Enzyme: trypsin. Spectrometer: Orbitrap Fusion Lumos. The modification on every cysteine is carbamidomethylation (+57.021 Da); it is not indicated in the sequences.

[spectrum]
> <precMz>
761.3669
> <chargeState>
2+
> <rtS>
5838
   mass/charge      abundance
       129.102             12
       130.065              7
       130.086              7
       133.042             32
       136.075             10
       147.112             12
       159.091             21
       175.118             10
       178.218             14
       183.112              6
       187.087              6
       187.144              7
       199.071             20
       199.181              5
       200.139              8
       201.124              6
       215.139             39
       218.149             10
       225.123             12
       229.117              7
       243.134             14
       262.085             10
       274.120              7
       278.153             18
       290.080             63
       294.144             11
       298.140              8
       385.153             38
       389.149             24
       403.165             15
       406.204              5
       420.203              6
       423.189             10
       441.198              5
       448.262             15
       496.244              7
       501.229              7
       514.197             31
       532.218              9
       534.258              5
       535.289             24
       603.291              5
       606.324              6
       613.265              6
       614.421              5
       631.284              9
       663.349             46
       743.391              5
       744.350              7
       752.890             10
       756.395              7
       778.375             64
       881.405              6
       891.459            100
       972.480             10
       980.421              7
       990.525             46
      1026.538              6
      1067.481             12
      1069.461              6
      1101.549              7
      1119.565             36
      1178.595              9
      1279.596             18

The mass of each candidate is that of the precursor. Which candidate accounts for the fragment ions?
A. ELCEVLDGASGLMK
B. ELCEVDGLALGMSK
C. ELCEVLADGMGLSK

Option A. Match counts for b and y ions: 15 for A, 10 for B and 11 for C.

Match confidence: firm
Annotation:
* 147.112 = y1
* 278.153 = y2
* 448.262 = y4
* 535.289 = y5
* 606.324 = y6
* 663.349 = y7
* 778.375 = y8
* 891.459 = y9
* 990.525 = y10
* 1119.565 = y11
* 1279.596 = y12
* 243.134 = b2
* 403.165 = b3
* 631.284 = b5
* 744.350 = b6
* 129.102 = y1-H2O
* 130.086 = y1-NH3
* 1101.549 = y11-H2O
* 225.123 = b2-H2O
* 385.153 = b3-H2O
* 514.197 = b4-H2O
* 613.265 = b5-H2O
* 215.139 = a2
* 201.124 = EV-CO internal
* 229.117 = EV internal
* 262.085 = CE-CO internal
* 274.120 = LC internal
* 290.080 = CE internal
* 389.149 = CEV internal
* 133.042 = immonium C(cam)